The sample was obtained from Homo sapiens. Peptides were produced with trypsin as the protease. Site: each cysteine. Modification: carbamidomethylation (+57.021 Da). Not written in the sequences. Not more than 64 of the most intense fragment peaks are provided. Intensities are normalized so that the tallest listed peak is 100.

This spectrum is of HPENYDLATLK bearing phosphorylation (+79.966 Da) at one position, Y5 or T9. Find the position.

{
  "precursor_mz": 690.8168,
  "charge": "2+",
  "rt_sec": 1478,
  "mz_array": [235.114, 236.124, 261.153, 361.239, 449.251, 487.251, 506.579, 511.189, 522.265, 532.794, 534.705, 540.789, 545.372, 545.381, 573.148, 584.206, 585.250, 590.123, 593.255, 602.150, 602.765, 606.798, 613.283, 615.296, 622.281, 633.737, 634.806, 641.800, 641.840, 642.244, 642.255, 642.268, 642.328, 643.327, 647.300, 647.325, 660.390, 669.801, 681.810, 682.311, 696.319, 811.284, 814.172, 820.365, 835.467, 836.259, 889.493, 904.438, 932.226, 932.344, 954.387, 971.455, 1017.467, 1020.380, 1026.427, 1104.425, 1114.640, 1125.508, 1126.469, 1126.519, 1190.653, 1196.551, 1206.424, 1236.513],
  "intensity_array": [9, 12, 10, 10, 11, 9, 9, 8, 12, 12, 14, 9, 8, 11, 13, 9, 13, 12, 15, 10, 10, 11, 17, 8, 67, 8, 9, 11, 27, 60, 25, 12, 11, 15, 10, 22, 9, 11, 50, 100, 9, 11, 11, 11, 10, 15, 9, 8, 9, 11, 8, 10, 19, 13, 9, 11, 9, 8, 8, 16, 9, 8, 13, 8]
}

There is a fit between y3 at 361.239, b6 at 836.259 and b8 at 1020.380 and Y5, and none between y3 at 361.239, b6 at 836.259 and b8 at 1020.380 and T9. The modified residue is Y5: HPENY[Phospho]DLATLK.

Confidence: 0.99
Explained peaks:
mz,ion
361.239,y3
545.372,y5
660.390,y6
1017.467,y8
622.281,y10^2
235.114,b2
836.259,b6
1020.380,b8
613.283,y10-H2O^2
681.810,prec-H2O^2
682.311,prec-NH3^2
602.150,internal-ENY[Phospho]D